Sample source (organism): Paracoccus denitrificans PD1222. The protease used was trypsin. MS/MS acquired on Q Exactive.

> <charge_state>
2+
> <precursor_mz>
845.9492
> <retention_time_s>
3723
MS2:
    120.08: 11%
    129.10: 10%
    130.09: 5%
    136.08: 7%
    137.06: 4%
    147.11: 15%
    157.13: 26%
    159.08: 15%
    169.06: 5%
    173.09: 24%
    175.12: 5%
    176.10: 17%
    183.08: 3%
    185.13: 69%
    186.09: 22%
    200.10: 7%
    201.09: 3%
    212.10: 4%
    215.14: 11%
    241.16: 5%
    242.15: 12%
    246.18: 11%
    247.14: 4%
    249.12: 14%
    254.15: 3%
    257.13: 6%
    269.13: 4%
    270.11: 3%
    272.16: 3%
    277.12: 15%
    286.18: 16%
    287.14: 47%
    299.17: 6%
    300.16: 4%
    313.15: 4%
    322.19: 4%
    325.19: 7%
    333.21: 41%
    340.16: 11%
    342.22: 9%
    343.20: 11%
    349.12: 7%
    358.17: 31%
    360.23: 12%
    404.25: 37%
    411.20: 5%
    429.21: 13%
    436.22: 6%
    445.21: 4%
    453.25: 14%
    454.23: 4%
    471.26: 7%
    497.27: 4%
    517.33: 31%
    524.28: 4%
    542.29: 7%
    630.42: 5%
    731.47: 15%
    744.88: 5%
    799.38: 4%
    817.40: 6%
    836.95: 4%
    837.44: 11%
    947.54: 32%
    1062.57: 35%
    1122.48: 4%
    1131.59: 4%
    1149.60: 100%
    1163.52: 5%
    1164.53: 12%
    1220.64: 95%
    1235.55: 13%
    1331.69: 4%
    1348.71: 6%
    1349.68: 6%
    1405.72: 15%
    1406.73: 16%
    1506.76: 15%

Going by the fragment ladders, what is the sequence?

The neutral mass calculated from the precursor m/z 845.9492 and charge 2+ is 1689.884 Da.

Start at 19.018 (water plus a proton) and follow the y series from the C-terminus:
y1 147.11: +128.09 = K
y2 246.18: +99.07 = V
y3 333.21: +87.03 = S
y4 404.25: +71.04 = A
y5 517.33: +113.08 = L/I
y6 630.42: +113.09 = L/I
y7 731.47: +101.05 = T
y9 947.54: +216.07 = maybe D + T, or E + S; order not shown
y10 1062.57: +115.03 = D
y11 1149.60: +87.03 = S
y12 1220.64: +71.04 = A
y13 1348.71: +128.07 = Q
y14 1405.72: +57.01 = G
y15 1506.76: +101.04 = T
Spacing between the final y ion and MH+: 184.13 = maybe A + L/I; order not shown

In the b series, reading runs from the N-terminus and begins at a proton (1.007):
b2 185.13: +184.12 = maybe A + L/I; order not shown
b3 286.18: +101.05 = T
b4 343.20: +57.02 = G
b5 471.26: +128.06 = Q
b6 542.29: +71.03 = A

That gives [gap 184.12]TGQASD[gap 216.07]TLLASVK; these steps do not settle the rest. I and L are not distinguished.

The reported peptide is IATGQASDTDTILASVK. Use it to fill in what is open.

184.12: IA, 184.121 by calculation
216.07: TD, 216.075 by calculation
The peptide's calculated mass is 1689.878 Da.

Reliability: confident, 99%
Fragment matches:
147.11	y_1
246.18	y_2
333.21	y_3
404.25	y_4
517.33	y_5
630.42	y_6
731.47	y_7
947.54	y_9
1062.57	y_10
1149.60	y_11
1220.64	y_12
1348.71	y_13
1405.72	y_14
1506.76	y_15
185.13	b_2
286.18	b_3
343.20	b_4
471.26	b_5
542.29	b_6
129.10	y_1-H2O
130.09	y_1-NH3
1131.59	y_11-H2O
744.88	y_15-H2O^2+
325.19	b_4-H2O
453.25	b_5-H2O
454.23	b_5-NH3
524.28	b_6-H2O
157.13	a_2
836.95	precursor-H2O^2+
159.08	int(TG)
173.09	int(AT)
186.09	int(GQ)
200.10	int(QA)
215.14	int(TI)
254.15	int(LAS-H2O)
257.13	int(GQA)
269.13	int(TGQ-H2O)
272.16	int(LAS)
287.14	int(TGQ)
358.17	int(ATGQ)
1406.73	y_14 isotope